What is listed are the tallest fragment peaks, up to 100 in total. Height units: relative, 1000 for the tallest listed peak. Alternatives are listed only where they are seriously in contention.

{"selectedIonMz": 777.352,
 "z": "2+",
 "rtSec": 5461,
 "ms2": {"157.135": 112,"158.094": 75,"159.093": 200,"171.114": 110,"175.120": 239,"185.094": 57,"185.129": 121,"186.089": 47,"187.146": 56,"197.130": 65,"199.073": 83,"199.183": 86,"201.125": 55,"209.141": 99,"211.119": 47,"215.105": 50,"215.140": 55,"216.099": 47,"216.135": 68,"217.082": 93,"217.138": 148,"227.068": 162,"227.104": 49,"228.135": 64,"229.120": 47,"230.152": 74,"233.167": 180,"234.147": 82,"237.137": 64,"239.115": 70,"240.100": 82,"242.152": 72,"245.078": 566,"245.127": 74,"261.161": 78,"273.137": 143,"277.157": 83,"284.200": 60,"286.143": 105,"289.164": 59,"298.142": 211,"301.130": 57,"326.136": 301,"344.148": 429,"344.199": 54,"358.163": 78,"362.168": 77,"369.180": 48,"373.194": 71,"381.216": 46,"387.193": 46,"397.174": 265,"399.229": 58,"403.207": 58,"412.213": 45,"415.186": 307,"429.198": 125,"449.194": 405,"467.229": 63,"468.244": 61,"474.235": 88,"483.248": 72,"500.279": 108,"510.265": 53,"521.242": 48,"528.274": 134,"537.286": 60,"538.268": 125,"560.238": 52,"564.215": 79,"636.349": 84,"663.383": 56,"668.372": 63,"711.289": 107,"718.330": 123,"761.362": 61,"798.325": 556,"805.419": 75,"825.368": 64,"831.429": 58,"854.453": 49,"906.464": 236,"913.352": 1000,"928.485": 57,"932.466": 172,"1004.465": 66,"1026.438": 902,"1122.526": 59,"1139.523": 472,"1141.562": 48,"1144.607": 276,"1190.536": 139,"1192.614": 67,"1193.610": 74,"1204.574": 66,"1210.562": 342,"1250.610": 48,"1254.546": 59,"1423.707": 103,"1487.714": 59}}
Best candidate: EDVALIDSFDC[Carbamidomethyl]GGR, probability 0.99
Elemental formula: C64H100N18O25S
Theoretical neutral mass: 1552.6828 Da
Matched intensity: 56%
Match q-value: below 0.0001
Precursor neutral mass: 1552.689 Da
Residues the ladder does not order: E1-D2, F9-D10
Fragment annotation:
157.135	int AL-CO
158.094	y1-NH3
171.114	int VA
175.120	y1
185.129	int AL
201.125	int ID-CO
215.105	int DV
217.082	a2
227.068	b2-H2O
229.120	int ID
245.078	b2
284.200	int VAL
286.143	int DVA
289.164	y3
326.136	b3-H2O
344.148	b3
387.193	a4
397.174	b4-H2O
399.229	int DVAL
415.186	b4
449.194	y4
500.279	a5
510.265	b5-H2O
528.274	b5
711.289	y6
798.325	y7
913.352	y8
1026.438	y9
1139.523	y10
1210.562	y11

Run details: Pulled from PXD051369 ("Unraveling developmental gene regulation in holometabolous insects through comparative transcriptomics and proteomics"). organism=Bombyx mori. Experimental condition: material: whole animal; time: egg, freshly laid (white); stage: egg. Protein digestion was performed with trypsin. Instrument = Orbitrap Exploris 480; fragmentation = HCD.